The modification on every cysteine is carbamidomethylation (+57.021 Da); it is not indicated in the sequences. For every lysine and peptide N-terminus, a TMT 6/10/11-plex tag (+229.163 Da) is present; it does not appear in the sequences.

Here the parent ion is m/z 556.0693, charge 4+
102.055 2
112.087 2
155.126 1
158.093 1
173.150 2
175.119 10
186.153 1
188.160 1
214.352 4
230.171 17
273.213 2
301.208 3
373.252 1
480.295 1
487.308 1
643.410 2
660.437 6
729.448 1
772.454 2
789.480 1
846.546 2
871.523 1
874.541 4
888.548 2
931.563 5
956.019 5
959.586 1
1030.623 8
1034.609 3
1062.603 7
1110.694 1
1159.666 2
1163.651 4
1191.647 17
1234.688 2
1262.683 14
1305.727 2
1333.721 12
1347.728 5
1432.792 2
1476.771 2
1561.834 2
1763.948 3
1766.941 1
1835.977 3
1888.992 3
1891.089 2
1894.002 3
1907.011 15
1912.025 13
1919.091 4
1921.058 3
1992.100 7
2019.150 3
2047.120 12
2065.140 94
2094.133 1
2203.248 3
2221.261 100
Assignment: ASKEGMEAAVEKQR, 0.99
Modified residues: only the fixed ones; Chemical formula: C86[13C]12H168N23[15N]3O29S; Monoisotopic mass: 2220.2505 Da; Precursor error: -1.1 ppm; Explained intensity: 59%; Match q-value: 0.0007; Protein: 5'-3' exoribonuclease 2 (XRN2, Q9H0D6); Protein's organism: Homo sapiens; Neutral mass: 2220.248 Da; Order taken from the database: S2-K3
Marked peaks: precursor at 2221.261; b7 at 1191.647; intact tag at 230.171; b8 at 1262.683; b9 at 1333.721; y1 at 175.119; y7 at 1030.623; b6 at 1062.603; y3 at 660.437; b5 at 931.563; y10 at 1347.728; a7 at 1163.651; b4 at 874.541; b12 at 1919.091; a6 at 1034.609; y13 at 1921.058; b1 at 301.208; y5 at 888.548; b10 at 1432.792; y11 at 1476.771; y8 at 1159.666; y4-NH3 at 772.454; a4 at 846.546; a9 at 1305.727; b11 at 1561.834; a8 at 1234.688; y3-NH3 at 643.410; Imm-E at 102.055; a12 at 1891.089; a1 at 273.213; Imm-R-NH3 at 112.087; y6 at 959.586; y5-NH3 at 871.523; y4 at 789.480; y6++ at 480.295; y1-NH3 at 158.093; b3++ at 373.252

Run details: Sample origin: Homo sapiens. Sample conditions: strain: iPSC line with NKX2-1 GFP and SFTPC tdTomato reporters; material: iPSC-derived alveolar epithelial type 2 cells; genotype: doxycycline-inducible KRAS G12D in AAVS1; extract: whole proteome; tmt mix: doxycycline vs vehicle. Proteins were proteolysed with trypsin. Note that the instrument was Q Exactive HF-X. The software merged each recognised isotope cluster into one peak at charge 1.